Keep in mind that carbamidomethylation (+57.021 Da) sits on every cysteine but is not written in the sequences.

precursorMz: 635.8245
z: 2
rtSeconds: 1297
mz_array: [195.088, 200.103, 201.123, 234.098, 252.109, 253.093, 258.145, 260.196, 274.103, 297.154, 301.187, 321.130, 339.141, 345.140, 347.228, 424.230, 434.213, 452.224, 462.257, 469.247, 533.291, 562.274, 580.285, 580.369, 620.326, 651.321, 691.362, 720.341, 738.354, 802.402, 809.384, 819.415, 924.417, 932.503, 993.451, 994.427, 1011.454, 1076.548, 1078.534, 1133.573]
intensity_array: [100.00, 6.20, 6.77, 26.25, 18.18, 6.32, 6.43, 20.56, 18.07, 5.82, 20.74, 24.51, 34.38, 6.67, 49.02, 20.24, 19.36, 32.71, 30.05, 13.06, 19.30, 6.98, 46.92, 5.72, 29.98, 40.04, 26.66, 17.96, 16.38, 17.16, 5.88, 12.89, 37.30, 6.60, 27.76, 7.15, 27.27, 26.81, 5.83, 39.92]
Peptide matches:
#1 HGGSIQASADSLK, near certain
Precursor error: +2.5 ppm | Intensity explained: 94% | Taxon: Leishmania mexicana | Residues the ladder does not order: L12-K13
Assignments:
* 195.088 = b2+
* 200.103 = internal QA
* 201.123 = internal SI
* 234.098 = b3-H2O+
* 252.109 = b3+
* 258.145 = internal GSI
* 260.196 = y2+
* 274.103 = internal SAD
* 321.130 = b4-H2O+
* 339.141 = b4+
* 345.140 = internal ASAD
* 347.228 = y3+
* 424.230 = a5+
* 434.213 = b5-H2O+
* 452.224 = b5+
* 462.257 = y4+
* 533.291 = y5+
* 562.274 = b6-H2O+
* 580.285 = b6+
* 620.326 = y6+
* 651.321 = b7+
* 691.362 = y7+
* 720.341 = b8-H2O+
* 738.354 = b8+
* 802.402 = y8-NH3+
* 809.384 = b9+
* 819.415 = y8+
* 924.417 = b10+
* 932.503 = y9+
* 993.451 = b11-H2O+
* 994.427 = b11-NH3+
* 1011.454 = b11+
* 1076.548 = y11+
* 1133.573 = y12+

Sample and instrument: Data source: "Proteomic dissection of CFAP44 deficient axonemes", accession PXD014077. Material from Leishmania mexicana MHOM/GT/2001/U1103 was analysed. Promastigotes extracted with 1% octylglucoside, then 1M NaCl; flagellar skeletons purified by sucrose gradient centrifugation; FASP tryptic digestion; LC-MS/MS on Q Exactive; label-free quantitation (SINQ). Conditions of this sample: strain: MHOM/GT/2001/U1103 Cas9 T7; material: flagellar skeletons (axonemes) of promastigotes; genotype: parental (Cas9 T7); extract: detergent- and salt-insoluble flagellar skeleton fraction. The peptides come from proteins digested with trypsin. MS instrument: Q Exactive | fragmentation: HCD.